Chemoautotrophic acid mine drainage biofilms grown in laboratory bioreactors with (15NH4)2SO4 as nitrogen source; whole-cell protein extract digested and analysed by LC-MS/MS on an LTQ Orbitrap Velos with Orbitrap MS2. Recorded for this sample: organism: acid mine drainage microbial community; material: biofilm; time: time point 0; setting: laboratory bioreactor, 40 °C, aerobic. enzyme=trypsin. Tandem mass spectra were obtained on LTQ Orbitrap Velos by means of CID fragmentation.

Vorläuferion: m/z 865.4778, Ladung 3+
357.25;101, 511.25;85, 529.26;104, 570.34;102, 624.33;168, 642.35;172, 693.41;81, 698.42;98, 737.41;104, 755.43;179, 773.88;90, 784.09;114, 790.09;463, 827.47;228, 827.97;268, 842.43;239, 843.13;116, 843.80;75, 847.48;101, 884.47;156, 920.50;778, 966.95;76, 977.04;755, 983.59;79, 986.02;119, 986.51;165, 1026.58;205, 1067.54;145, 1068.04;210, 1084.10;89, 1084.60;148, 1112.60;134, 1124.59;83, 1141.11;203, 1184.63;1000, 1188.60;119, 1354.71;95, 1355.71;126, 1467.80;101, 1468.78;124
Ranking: {"ILSGGN(deam)VIEGPGNFVRPTIVTDLPK": 0.98}
Modified residues: deamidation on N6; Formula: C117H192N30O36; Calculated monoisotopic mass: 2593.4116 Da; Precursor mass error: +0.0 ppm; Intensity explained: 68%; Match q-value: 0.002
Ions assigned:
357.25;101 = y3, 511.25;85 = ?, 529.26;104 = ?, 570.34;102 = y10(2+), 624.33;168 = b7-18, 642.35;172 = b7, 693.41;81 = y12(2+), 698.42;98 = ?, 737.41;104 = b8-18, 755.43;179 = b8, 773.88;90 = ?, 784.09;114 = ?, 790.09;463 = y23(3+), 827.47;228 = y15(2+), 827.97;268 = y15(2+) 13C, 842.43;239 = ?, 843.13;116 = ?, 843.80;75 = ?, 847.48;101 = ?, 884.47;156 = b9, 920.50;778 = y17(2+), 966.95;76 = ?, 977.04;755 = y18(2+), 983.59;79 = ?, 986.02;119 = ?, 986.51;165 = ?, 1026.58;205 = y19(2+), 1067.54;145 = ?, 1068.04;210 = ?, 1084.10;89 = y20(2+), 1084.60;148 = y20(2+) 13C, 1112.60;134 = y21(2+), 1124.59;83 = ?, 1141.11;203 = y22(2+), 1184.63;1000 = y23(2+), 1188.60;119 = ?, 1354.71;95 = ?, 1355.71;126 = ?, 1467.80;101 = ?, 1468.78;124 = ?